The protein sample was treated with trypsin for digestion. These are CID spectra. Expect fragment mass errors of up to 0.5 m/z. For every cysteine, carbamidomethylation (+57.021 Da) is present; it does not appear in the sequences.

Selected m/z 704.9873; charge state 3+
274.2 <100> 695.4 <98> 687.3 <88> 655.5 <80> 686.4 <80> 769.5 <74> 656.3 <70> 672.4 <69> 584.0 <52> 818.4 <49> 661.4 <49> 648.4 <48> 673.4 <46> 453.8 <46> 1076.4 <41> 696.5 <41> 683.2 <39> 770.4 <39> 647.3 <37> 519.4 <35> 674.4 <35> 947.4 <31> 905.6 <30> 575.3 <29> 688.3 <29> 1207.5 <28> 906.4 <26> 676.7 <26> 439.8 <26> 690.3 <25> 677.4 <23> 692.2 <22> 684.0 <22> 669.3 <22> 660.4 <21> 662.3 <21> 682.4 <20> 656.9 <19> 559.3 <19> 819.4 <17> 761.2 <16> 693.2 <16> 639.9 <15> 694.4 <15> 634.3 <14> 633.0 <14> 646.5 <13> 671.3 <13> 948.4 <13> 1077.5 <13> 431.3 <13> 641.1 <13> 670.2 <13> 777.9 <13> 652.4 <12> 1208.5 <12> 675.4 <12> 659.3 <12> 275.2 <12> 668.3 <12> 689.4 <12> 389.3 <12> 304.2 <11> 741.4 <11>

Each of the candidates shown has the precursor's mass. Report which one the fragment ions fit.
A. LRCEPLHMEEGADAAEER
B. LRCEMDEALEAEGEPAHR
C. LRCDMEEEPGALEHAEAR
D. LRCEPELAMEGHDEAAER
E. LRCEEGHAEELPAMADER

Answer: A, LRCEPLHMEEGADAAEER.

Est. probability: 99%
Identified fragments:
y2 304.2
y5 575.3
y6 690.3
y8 818.4
y9 947.4
y10 1076.4
y11 1207.5
y14++ 777.9
b4 559.3
b7++ 453.8
b8++ 519.4
b9++ 584.0
b10++ 648.4
b16++ 905.6
b17+++ 647.3
y8 isotope 819.4
y9 isotope 948.4
y10 isotope 1077.5
y11 isotope 1208.5